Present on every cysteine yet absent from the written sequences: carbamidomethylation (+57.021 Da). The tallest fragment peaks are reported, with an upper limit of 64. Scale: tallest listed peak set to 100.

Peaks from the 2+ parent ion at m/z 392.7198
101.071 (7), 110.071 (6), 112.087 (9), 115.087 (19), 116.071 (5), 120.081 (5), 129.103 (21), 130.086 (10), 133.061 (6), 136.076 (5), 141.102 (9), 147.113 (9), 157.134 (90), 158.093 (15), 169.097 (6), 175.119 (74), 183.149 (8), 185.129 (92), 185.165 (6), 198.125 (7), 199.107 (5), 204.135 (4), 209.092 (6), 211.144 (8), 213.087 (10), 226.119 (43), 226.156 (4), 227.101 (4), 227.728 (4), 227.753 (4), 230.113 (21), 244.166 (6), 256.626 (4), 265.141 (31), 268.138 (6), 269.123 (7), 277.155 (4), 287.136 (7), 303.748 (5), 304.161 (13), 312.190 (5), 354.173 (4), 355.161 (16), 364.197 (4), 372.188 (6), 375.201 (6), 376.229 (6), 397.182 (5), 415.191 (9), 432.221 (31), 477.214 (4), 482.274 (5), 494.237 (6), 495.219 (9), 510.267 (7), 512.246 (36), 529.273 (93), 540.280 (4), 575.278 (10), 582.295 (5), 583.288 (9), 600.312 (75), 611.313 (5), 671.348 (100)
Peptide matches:
* IAAPQER | 0.99
Modified residues: none; Chemical formula: C33H57N11O11; Calculated mass: 783.4239 Da; Precursor mass error: +1.5 ppm; Intensity explained: 74%; Bond coverage: 6 of 6; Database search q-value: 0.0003; Protein: Actin-related protein 1 (Arp1, P45889); Taxon: Drosophila melanogaster; Precursor neutral mass: 783.425 Da; Order taken from the database: none
Ion assignments: imm(Q) at 101.071; imm(R-NH3) at 112.087; int AP-CO at 141.102; a2 at 157.134; y1-NH3 at 158.093; int AP at 169.097; y1 at 175.119; b2 at 185.129; int PQ-CO at 198.125; int PQ at 226.119; y4-NH3++ at 256.626; y4++ at 265.141; y2-NH3 at 287.136; y2 at 304.161; int PQE at 355.161; y3-NH3 at 415.191; y3 at 432.221; y4-NH3 at 512.246; y4 at 529.273; y5-H2O at 582.295; y5-NH3 at 583.288; y5 at 600.312; y6 at 671.348

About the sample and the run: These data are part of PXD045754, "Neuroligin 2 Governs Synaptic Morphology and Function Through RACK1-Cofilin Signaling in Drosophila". Sample organism: Drosophila melanogaster. Sample conditions: extract: affinity pull-down. Peptides were generated by digestion with trypsin. Acquired on Q Exactive with HCD.